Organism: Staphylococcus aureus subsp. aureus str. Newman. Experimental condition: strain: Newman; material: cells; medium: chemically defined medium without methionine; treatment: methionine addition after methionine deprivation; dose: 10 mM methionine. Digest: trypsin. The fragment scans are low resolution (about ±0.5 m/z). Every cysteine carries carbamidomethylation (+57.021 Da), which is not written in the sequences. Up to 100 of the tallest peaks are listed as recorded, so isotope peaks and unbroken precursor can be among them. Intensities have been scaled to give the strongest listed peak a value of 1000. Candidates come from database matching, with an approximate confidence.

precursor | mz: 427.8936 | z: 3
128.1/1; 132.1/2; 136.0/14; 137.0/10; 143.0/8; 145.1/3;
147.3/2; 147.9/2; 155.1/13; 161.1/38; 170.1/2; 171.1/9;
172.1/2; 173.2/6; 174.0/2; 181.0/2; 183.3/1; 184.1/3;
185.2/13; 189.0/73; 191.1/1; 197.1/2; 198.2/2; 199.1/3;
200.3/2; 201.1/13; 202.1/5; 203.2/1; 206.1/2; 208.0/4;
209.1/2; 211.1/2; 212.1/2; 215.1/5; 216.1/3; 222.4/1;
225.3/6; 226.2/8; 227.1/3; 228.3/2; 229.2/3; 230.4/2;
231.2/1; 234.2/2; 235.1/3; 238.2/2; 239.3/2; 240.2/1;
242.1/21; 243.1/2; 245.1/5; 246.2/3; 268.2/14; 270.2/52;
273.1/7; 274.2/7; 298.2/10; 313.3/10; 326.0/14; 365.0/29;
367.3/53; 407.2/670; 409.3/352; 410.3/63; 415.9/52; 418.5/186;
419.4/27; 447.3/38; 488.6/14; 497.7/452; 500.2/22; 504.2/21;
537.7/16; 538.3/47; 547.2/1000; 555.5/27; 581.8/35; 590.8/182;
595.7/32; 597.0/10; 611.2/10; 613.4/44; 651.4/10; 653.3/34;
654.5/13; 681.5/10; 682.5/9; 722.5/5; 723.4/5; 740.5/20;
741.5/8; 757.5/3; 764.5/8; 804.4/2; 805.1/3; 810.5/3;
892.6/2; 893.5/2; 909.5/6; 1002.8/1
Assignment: TSVTELTHLDR(+10.01) - 99%
Monoisotopic mass: 1280.6600 Da
Precursor error: -0.8 ppm
Bonds covered: 4 of 10
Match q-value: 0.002
Protein's organism: Staphylococcus aureus
Peak labels:
y7^2+ 447.3
y8^2+ 497.7
y9^2+ 547.2
y10^2+ 590.8
b2 189.0
y9-H2O^2+ 538.3
y10-H2O^2+ 581.8
b3-H2O 270.2
b5-H2O 500.2
b6-H2O 613.4
a2 161.1